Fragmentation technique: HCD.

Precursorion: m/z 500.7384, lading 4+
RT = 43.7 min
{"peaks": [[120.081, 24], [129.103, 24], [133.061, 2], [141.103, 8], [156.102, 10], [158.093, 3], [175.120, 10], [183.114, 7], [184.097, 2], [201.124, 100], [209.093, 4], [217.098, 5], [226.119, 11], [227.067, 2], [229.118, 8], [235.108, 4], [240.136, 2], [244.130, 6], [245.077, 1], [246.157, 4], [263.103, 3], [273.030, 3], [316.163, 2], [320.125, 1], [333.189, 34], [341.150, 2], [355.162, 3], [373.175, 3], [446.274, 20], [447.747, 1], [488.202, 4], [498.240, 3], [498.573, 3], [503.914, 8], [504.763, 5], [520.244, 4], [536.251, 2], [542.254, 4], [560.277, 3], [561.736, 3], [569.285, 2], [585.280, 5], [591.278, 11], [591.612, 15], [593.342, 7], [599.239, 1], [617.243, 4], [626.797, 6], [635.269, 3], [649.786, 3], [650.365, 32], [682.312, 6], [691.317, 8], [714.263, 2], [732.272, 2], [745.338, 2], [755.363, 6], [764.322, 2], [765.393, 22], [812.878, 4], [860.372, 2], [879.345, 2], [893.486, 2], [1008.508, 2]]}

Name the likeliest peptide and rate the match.
DIFDKEDEDKDGFISAR, firm

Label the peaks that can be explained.
y1 175.120
y2 246.157
y3 333.189
y4 446.274
y5 593.342
y6 650.365
y7 765.393
y8 893.486
y9 1008.508
y9++ 504.763
y10++ 569.285
y11++ 626.797
y12++ 691.317
y13++ 755.363
y13+++ 503.914
y14++ 812.878
y14+++ 542.254
y15+++ 591.278
b2 229.118
y1-NH3 158.093
y3-NH3 316.163
y10-H2O++ 560.277
y12-H2O++ 682.312
b8-NH3++ 488.202
a2 201.124
internal ED-H2O 227.067
internal FD-CO 235.108
internal DK 244.130
internal ED 245.077
internal FD 263.103
internal DGF 320.125
internal DKE-H2O 355.162
internal DKE 373.175
internal FDKE 520.244
imm F 120.081
y15+++ iso1 591.612

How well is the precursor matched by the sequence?
Calc. m/z 500.7365, error +3.7 ppm.